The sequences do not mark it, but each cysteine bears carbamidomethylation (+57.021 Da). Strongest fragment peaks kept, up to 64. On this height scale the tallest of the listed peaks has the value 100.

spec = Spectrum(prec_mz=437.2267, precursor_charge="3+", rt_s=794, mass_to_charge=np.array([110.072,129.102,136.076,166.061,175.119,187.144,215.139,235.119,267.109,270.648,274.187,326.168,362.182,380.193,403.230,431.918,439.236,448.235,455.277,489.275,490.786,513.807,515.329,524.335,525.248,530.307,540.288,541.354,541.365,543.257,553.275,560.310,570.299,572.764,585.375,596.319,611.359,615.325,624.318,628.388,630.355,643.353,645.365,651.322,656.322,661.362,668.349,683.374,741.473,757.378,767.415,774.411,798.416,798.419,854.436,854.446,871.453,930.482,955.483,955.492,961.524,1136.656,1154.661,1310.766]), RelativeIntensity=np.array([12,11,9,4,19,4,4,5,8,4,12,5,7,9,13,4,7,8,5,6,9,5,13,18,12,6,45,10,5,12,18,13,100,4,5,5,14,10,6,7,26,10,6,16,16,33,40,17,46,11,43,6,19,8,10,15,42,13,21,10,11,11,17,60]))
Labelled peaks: 110.07 imm H, 136.08 imm Y, 166.06 b1, 175.12 y1, 267.11 b2, 270.65 y4++, 274.19 y2, 326.17 y5-NH3++, 362.18 b3-H2O, 380.19 b3, 403.23 y3, 525.25 b4-H2O, 540.29 y4, 543.26 b4, 624.32 b5-H2O, 651.32 y5-NH3, 668.35 y5, 767.42 y6, 930.48 y7
ID: (+27.99)-HTLYVQHEVR (good)
Modifications: formylation on the N-terminus
Chemical formula: C58H88N18O17
Intensity explained: 30%
Cleavages seen: 9 of 9
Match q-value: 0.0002
From protein: Uncharacterized protein (CHLRE_17g722750v5, A8J6H7)
Species: Chlamydomonas reinhardtii

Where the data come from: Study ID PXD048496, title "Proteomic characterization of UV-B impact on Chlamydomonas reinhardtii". The sample analysed here came from Chlamydomonas reinhardtii. Sample details: material: cells, membrane-enriched pellet; treatment: control (UV-B blocked); time: 16 h; medium: High Salt Medium. Proteolytic enzyme: trypsin. Instrument | Q Exactive HF.